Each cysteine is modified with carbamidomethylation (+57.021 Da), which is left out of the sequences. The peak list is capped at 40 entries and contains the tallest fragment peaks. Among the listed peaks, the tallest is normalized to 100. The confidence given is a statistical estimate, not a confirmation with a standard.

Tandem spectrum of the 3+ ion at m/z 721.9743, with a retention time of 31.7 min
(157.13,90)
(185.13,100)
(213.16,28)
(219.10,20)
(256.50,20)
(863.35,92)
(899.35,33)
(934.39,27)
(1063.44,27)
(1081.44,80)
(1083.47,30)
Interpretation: LASSASHAGDADPYRTDDDAE
Confidence: toss-up, 60%
Also possible: other - toss-up, 40%
Neutral mass: 2162.901 Da
Matched peaks:
(157.13,90) "a2"
(185.13,100) "b2"
(213.16,28) "?"
(219.10,20) "y2"
(256.50,20) "?"
(863.35,92) "?"
(899.35,33) "?"
(934.39,27) "?"
(1063.44,27) "y9-H2O"
(1081.44,80) "y9"
(1083.47,30) "b12"

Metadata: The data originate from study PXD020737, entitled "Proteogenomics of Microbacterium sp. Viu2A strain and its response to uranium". The material is from Microbacterium sp. Sample conditions: strain: Viu2A. The protease here was trypsin. Mass spectrometer used: Q Exactive HF.